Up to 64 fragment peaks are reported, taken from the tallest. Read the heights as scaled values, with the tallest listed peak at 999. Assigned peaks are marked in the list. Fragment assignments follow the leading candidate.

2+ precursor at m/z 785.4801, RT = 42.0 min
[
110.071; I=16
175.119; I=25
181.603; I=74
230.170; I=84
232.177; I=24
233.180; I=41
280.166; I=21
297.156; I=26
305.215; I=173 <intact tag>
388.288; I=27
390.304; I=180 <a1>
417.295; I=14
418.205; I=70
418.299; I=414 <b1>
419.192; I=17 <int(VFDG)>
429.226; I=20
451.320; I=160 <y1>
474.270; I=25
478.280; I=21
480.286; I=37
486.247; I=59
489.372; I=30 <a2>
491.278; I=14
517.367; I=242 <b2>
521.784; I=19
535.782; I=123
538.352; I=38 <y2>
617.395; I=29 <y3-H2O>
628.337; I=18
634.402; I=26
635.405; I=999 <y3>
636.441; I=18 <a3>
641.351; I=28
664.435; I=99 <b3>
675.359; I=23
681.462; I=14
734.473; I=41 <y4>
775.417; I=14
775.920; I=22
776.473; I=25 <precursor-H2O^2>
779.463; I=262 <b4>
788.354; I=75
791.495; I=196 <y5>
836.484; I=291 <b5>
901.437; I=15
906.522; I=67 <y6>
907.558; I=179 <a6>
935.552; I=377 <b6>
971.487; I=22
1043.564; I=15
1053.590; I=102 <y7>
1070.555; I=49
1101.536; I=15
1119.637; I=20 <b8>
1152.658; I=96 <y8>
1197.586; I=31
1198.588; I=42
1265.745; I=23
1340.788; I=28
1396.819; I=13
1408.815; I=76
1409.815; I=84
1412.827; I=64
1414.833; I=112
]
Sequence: [TMTpro]-IVFDGVPSK[TMTpro]
Est. probability: 0.99
PTMs: a TMTpro tag on the N-terminus and a TMTpro tag on K9; Calculated monoisotopic mass: 1568.9423 Da; Precursor mass error: +2.1 ppm; Intensity explained: 72%; Bond coverage: 8 of 8; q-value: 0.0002; Precursor neutral mass: 1568.946 Da; Peptide ends: one end was not made by the enzyme; Residues the ladder does not order: none

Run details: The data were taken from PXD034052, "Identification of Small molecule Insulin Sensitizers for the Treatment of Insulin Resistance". Sampled organism(s): Mus musculus. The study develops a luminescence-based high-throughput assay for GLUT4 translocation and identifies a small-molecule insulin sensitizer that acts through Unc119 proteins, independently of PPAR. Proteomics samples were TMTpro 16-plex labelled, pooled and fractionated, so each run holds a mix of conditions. Conditions of this sample: multiplex: pooled TMTpro-16plex channels of mixed experimental conditions. Protein cleavage by trypsin. Instrument = Orbitrap Eclipse; fragmentation = HCD.